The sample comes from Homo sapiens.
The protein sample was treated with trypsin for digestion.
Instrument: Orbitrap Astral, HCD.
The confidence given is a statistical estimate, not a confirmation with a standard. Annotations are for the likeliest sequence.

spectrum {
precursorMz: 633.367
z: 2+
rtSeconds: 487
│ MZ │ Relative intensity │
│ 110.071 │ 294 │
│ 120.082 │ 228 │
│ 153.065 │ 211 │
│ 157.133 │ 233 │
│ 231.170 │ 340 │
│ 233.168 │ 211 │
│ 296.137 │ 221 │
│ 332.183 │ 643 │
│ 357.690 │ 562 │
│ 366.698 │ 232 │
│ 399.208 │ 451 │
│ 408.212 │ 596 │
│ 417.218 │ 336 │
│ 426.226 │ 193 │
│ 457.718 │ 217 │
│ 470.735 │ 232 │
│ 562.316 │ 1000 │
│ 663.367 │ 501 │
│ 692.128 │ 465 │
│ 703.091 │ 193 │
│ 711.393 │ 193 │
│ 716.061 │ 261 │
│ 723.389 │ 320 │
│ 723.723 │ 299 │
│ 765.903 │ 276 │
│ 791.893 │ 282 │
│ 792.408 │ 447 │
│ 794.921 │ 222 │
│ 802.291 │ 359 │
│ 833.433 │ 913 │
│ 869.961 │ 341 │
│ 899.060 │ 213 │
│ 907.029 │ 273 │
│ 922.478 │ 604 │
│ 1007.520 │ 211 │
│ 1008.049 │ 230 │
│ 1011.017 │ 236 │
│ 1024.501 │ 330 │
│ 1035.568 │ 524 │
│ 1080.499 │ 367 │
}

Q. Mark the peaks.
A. y2 +VL at 231.170, b2 +[+304.2071]-EQ at 562.316, b3 +T at 663.367, b6 +STA at 922.478, b7 +I at 1035.568, b5-18 at 833.433

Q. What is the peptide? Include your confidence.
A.
1. [+304.2071]-EQTSTAIVL - confident, 99%

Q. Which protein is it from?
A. Transmembrane protein 176B (TMEM176B, Q3YBM2), residues 262 to 270.

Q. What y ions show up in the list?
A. y2.

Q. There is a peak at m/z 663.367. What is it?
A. The annotation at m/z 663.367 is b3, which stands for the first 3 residues (EQT), charge 1+.